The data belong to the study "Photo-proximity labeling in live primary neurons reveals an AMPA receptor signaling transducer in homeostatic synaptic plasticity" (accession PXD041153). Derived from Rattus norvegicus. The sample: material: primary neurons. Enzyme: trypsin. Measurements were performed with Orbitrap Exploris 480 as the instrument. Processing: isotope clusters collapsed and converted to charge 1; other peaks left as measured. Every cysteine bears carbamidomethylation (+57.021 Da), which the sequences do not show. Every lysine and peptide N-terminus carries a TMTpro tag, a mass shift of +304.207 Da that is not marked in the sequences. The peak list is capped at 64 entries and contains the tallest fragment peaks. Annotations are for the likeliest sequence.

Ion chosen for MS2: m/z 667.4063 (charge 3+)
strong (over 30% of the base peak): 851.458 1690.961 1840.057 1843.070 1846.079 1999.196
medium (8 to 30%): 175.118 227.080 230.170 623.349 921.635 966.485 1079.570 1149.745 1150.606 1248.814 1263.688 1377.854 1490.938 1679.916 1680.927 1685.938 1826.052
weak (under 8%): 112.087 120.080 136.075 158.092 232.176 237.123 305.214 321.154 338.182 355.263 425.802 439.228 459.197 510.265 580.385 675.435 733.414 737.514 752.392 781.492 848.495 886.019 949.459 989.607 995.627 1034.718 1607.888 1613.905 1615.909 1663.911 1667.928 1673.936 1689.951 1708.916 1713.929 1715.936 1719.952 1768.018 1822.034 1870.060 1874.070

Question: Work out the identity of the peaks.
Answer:
* 112.087 = R-NH3 immonium
* 136.075 = Y immonium
* 158.092 = y1-NH3
* 175.118 = y1
* 305.214 = intact tag
* 321.154 = y2-NH3
* 338.182 = y2
* 425.802 = b2²⁺
* 439.228 = y3
* 510.265 = y4
* 623.349 = y5
* 737.514 = b1
* 752.392 = y6
* 781.492 = b9²⁺
* 851.458 = y7
* 921.635 = b3
* 949.459 = y8-NH3
* 966.485 = y8
* 1034.718 = b4
* 1079.570 = y9
* 1149.745 = b5
* 1150.606 = y10
* 1248.814 = b6
* 1263.688 = y11
* 1377.854 = b7
* 1490.938 = b8

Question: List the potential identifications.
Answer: KLALDVEIATYR
ID confidence: 0.99

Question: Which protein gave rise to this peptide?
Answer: Keratin, type II cytoskeletal 75 (Krt75, Q6IG05), residues 432 to 443; number of other genes with the same peptide: 14.

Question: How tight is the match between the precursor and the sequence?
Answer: From the calculated m/z, 667.4060, an error of +0.4 ppm follows.

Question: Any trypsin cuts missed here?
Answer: After K1; 1 in total.

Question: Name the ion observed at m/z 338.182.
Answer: mz=338.182; ion=y2; description=the last 2 residues (YR), charge 1+